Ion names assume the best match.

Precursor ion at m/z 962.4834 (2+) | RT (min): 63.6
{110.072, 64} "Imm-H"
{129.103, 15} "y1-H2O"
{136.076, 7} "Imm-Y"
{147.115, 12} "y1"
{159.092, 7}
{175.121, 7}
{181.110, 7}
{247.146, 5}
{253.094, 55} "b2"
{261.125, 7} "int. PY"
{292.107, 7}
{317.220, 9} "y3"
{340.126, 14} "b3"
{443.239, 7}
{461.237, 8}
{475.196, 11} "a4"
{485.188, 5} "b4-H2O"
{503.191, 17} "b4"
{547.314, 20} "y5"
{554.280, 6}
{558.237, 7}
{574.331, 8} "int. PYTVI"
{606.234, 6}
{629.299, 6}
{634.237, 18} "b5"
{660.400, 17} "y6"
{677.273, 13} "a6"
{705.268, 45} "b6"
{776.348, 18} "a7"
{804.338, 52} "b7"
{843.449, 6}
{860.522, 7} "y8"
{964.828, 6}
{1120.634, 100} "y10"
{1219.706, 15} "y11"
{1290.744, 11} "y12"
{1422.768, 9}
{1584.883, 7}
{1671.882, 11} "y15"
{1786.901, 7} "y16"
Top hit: HDSYMAVPYTVITEGIK (99%)
Modified residues: none
Molecular formula: C87H134N20O27S
Monoisotopic mass: 1922.9448 Da
Matched intensity: 85%
Bond coverage: 12 of 16
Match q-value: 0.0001
Protein: 5-demethoxyubiquinone hydroxylase, mitochondrial (CAT5, P41735)
Protein positions: 204-220
Organism: Saccharomyces cerevisiae

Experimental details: This one is from Saccharomyces cerevisiae. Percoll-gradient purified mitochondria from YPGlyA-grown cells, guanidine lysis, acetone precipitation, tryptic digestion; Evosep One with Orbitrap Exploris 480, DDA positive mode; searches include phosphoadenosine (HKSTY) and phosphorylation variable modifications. Sample conditions: material: mitochondria; genotype: fmp40 deletion; method: Orbitrap Exploris 480, DDA positive mode. Digestion of the proteins employed trypsin. Fragmentation type: HCD.